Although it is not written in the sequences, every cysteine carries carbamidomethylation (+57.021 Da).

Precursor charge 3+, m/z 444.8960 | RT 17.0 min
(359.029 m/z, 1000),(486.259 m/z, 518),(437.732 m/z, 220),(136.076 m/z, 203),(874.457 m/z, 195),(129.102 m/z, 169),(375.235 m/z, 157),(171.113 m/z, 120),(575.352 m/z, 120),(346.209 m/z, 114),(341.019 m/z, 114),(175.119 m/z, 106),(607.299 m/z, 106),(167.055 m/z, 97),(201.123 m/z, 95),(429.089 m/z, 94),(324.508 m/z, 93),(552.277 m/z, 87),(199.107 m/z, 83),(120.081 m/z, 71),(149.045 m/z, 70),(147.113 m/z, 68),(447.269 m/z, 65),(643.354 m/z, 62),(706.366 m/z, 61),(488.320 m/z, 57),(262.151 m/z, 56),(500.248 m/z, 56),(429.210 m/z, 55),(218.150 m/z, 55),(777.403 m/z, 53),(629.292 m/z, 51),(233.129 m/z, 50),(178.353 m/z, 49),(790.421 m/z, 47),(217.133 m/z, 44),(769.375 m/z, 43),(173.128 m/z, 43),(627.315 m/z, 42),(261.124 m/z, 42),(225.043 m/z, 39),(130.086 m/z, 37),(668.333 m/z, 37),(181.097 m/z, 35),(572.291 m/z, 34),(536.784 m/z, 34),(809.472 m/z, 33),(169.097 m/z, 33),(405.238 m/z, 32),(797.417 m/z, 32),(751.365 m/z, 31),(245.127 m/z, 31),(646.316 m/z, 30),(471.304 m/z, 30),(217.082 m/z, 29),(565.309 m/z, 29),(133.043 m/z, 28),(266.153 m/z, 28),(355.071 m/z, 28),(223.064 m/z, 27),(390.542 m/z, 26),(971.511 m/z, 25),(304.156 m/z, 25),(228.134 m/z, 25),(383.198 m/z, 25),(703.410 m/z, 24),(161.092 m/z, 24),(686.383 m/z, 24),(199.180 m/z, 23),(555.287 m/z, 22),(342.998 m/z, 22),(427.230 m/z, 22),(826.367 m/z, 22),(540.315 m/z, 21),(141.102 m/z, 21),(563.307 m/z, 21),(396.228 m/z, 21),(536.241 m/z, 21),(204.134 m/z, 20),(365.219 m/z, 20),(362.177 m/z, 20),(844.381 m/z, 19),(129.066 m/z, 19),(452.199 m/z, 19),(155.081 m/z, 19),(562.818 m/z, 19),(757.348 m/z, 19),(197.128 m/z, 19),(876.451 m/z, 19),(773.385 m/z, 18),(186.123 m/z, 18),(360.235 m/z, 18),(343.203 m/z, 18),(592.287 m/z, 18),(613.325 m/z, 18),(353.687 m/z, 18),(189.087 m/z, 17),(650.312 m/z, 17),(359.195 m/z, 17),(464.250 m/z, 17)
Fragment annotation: 175.119 is y1, 360.235 is y3, 447.269 is y4, 607.299 is y5, 304.156 is y5^2, 706.366 is y6, 353.687 is y6^2, 777.403 is y7, 874.457 is y8, 437.732 is y8^2, 971.511 is y9, 486.259 is y9^2, 324.508 is y9^3, 536.784 is y10^2, 390.542 is y11^3, 261.124 is b2, 627.315 is b6, 233.129 is a2, 266.153 is int. PPA, 365.219 is int. PPAV, 464.250 is int. PTPPA, 133.043 is C(cam) immonium, 136.076 is Y immonium
Proposed sequence: YPTPPAVCSGKR
Confidence: almost certain
Alternative assignments: none found
PTMs: only the fixed ones; Elemental formula: C58H93N17O17S; Precursor error: +0.4 ppm; Matched intensity: 32%; Bond coverage: 10 of 11; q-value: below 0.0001; Precursor neutral mass: 1331.666 Da; Order not shown by the fragments: G10-K11

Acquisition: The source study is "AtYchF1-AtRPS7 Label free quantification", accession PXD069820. In terms of species, the sample is from Arabidopsis thaliana. Sample conditions: material: whole seedlings; time: 11 days old. Proteolysis was carried out with trypsin. Instrument used: Orbitrap Fusion Lumos. Fragmentation used: HCD.